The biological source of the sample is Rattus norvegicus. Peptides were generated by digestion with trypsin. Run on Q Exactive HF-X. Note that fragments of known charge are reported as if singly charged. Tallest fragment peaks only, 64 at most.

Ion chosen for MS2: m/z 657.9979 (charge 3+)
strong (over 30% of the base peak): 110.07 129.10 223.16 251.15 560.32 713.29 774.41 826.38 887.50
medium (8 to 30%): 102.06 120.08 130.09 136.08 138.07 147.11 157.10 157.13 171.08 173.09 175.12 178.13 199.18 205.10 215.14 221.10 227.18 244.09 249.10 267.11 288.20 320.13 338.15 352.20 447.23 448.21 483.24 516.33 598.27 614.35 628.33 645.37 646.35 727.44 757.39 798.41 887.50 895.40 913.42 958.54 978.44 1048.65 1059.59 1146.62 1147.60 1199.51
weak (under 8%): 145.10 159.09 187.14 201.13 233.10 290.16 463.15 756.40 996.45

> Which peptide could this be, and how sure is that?
HITMDDLSTALEENRVK
Assignment confidence: firm

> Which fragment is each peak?
110.07 Imm-H
713.29 b6
223.16 a2
251.15 b2
774.41 y6
887.50 y7
129.10 y1-18
826.38 b7
516.33 y4
1059.59 y9
958.54 y8
147.11 y1
645.37 y5
895.40 b8-18
1146.62 y10
598.27 b5
205.10 TM-28 internal
130.09 y1-17
102.06 Imm-E
913.42 b8
215.14 IT internal
757.39 y6-17
483.24 b4
352.20 b3
173.09 TA internal
201.13 LS internal
756.40 y6-18
233.10 TM internal
996.45 b9-18
145.10 TA-28 internal
187.14 IT-28 internal

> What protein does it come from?
Branched-chain-amino-acid aminotransferase, cytosolic (Bcat1, P54690), residues 335 to 351.